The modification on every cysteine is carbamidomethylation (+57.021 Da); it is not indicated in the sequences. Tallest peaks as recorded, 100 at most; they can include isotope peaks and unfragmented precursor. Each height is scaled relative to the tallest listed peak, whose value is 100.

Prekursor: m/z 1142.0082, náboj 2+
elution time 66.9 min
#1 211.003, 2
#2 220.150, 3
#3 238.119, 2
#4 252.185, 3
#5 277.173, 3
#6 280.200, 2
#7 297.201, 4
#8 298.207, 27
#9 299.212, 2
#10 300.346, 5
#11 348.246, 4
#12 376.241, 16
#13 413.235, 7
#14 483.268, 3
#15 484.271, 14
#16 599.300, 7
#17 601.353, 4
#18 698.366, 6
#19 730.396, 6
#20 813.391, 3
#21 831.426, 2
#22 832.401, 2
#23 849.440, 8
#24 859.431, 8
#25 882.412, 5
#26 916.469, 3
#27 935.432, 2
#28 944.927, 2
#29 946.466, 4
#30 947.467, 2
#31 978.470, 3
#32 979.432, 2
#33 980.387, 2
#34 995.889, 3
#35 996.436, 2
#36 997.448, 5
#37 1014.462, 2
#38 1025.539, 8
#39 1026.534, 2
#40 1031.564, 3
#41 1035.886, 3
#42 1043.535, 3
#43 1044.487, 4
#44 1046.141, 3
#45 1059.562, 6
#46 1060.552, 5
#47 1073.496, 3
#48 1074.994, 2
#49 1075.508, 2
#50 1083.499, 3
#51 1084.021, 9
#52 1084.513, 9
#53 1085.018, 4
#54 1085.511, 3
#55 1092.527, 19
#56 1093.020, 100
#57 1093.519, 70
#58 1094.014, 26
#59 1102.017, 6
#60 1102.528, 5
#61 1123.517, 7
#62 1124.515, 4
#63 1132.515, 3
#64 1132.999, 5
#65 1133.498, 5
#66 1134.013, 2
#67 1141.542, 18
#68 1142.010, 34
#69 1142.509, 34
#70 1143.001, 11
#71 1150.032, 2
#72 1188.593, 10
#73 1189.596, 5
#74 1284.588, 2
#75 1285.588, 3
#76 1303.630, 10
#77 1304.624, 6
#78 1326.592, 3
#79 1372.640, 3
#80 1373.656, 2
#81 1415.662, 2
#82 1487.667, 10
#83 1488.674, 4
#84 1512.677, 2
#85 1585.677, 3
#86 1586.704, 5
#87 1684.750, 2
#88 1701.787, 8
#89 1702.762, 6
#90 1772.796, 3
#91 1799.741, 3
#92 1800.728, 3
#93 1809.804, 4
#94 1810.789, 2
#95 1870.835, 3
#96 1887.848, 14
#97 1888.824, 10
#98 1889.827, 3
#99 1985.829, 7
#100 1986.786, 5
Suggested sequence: R(+6)NVPQEESLEDS(ph)DVDADFK(+4)
How sure: 99%
Also possible: none close
PTMs: a heavy SILAC label on R1, phosphorylation on S12 and a SILAC label on K19
Chemical formula: C85[13C]6H138[2H]4N25O41P
Order not fixed by the main ion series: R1-N2, P4-Q5, F18-K19
Explained peaks:
m/z 1093.02: parent-H3PO4 2+
m/z 1093.52: parent-H3PO4 2+ isotope
m/z 1142.51: parent 2+ isotope
m/z 1142.01: parent 2+
m/z 298.21: y2
m/z 1094.01: parent-H3PO4 2+ 2nd isotope
m/z 376.24: b3
m/z 1887.85: b17-H3PO4
m/z 484.27: y4
m/z 1143.00: parent 2+ 2nd isotope
m/z 1188.59: b10
m/z 1487.67: b13-H3PO4
m/z 1303.63: b11
m/z 859.43: b7
m/z 1701.79: b15-H3PO4
m/z 1985.83: b17
m/z 413.24: y3
m/z 599.30: y5
m/z 1059.56: b9
m/z 730.40: b6
m/z 698.37: y6
m/z 1304.62: b11 isotope
m/z 1189.60: b10 isotope
m/z 1133.00: parent-H2O 2+
m/z 1133.50: parent-H2O 2+ isotope
m/z 997.45: y9-H3PO4
m/z 882.41: y8-H3PO4
m/z 348.25: a3
m/z 1809.80: y16-H3PO4
m/z 601.35: b5
m/z 1488.67: b13-H3PO4 isotope
m/z 946.47: b8
m/z 277.17: b2
m/z 1326.59: y12-H3PO4
m/z 1372.64: b12-H3PO4
m/z 1585.68: b13
m/z 1799.74: b15
m/z 1031.56: a9
m/z 1772.80: b16-H3PO4
m/z 813.39: y7
m/z 1285.59: b11-H2O
m/z 299.21: y2 isotope
m/z 947.47: b8 isotope
m/z 980.39: y8
m/z 1684.75: b14
m/z 1373.66: b12-H3PO4 isotope

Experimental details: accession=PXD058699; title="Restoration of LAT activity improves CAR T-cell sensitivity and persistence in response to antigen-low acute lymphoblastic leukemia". The sample was sourced from Homo sapiens. Conditions of this sample: strain: Jurkat (CD22BBz CAR clone) co-incubated with NALM6; material: cells; time: 15 min co-incubation; extract: phosphopeptides (TiO2 and Fe-NTA enrichment); fraction: high pH fraction 11. Protease used: trypsin. Fragment spectra were generated by HCD and measured on Q Exactive HF-X.